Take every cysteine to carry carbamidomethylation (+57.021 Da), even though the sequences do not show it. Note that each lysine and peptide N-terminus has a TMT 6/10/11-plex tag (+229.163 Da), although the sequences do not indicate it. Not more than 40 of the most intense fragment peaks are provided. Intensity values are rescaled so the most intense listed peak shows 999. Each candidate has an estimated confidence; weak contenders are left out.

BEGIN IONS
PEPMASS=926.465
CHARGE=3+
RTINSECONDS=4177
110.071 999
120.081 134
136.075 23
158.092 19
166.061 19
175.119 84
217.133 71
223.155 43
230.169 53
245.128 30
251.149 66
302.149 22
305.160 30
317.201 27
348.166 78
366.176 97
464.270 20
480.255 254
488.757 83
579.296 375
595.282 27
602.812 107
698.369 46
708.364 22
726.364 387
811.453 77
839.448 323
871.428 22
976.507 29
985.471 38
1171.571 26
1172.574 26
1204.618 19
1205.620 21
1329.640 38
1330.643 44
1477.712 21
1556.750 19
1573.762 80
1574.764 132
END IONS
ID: SFDFIHLDPFGTSVNYLDSAFR (prob. 99%)
Modifications: only the fixed ones; Monoisotopic mass: 2776.3700 Da; Bonds covered: 15 of 21; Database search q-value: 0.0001; Precursor neutral mass: 2776.373 Da
Peak labels: H immonium 110.071, F immonium 120.081, Y immonium 136.075, y1-NH3+ 158.092, y1+ 175.119, PF-CO internal 217.133, IH-CO internal 223.155, tag ion 230.169, PF internal 245.128, IH internal 251.149, PFG internal 302.149, y2-NH3+ 305.160, b1+ 317.201, HLD internal 366.176, b2+ 464.270, y4+ 480.255, b6++ 488.757, b3+ 579.296, y5+ 595.282, b8++ 602.812, a4+ 698.369, y6+ 708.364, b4+ 726.364, a5+ 811.453, b5+ 839.448, y7+ 871.428, b6+ 976.507, y8+ 985.471, y10+ 1171.571, y10+ 13C 1172.574, b8+ 1204.618, b8+ 13C 1205.620, y12+ 1329.640, y12+ 13C 1330.643, y14+ 1573.762, y14+ 13C 1574.764

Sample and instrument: Biological source: Homo sapiens. Sample conditions: strain: A549; material: cells; time: 3 days after transfection; medium: DMEM with 10% fetal calf serum; mixed conditions: siControl and siKMT9alpha knock-down, 4 replicates each. For digestion, trypsin was used. Mass spectrometer Q Exactive, fragmentation HCD.